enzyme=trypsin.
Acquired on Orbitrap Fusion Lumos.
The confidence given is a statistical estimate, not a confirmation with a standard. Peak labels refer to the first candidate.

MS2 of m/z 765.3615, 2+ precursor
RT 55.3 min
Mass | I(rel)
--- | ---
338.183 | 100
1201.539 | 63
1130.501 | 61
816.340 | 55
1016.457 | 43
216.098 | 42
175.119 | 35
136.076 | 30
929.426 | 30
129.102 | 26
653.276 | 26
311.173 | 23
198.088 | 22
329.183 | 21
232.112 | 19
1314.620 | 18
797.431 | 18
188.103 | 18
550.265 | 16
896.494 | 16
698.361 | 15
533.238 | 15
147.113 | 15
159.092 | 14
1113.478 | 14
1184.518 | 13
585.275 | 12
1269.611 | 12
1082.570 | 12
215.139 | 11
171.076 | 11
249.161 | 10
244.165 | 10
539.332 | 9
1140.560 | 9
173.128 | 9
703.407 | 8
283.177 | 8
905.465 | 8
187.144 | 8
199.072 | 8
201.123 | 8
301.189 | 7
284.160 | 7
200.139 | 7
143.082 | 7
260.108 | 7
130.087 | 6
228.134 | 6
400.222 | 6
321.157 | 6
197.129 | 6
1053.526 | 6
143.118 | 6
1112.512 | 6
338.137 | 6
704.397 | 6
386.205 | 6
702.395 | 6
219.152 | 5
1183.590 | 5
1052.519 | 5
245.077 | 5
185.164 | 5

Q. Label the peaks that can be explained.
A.
338.183,y2
1201.539,y10
1130.501,y9
816.340,y6
1016.457,y8
216.098,b2
175.119,y1
136.076,imm. Y
929.426,y7
653.276,y5
311.173,b3-18
198.088,b2-18
329.183,b3
1314.620,y11
188.103,a2
550.265,y4
533.238,y4-17
1113.478,y9-17
1184.518,y10-17
215.139,TL internal
173.128,SL-28 internal
187.144,TL-28 internal
199.072,b2-17
201.123,SL internal
301.189,a3
400.222,b4
321.157,y2-17
197.129,TL-18 internal
386.205,LANS internal

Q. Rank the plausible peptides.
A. NTLANSLYCPDYR, probability 0.99

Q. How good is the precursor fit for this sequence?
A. Calc. m/z 765.3563, error +6.8 ppm.

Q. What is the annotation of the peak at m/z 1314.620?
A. Peak m/z 1314.620 -> y11: the last 11 residues (LANSLYCPDYR), charge 1+.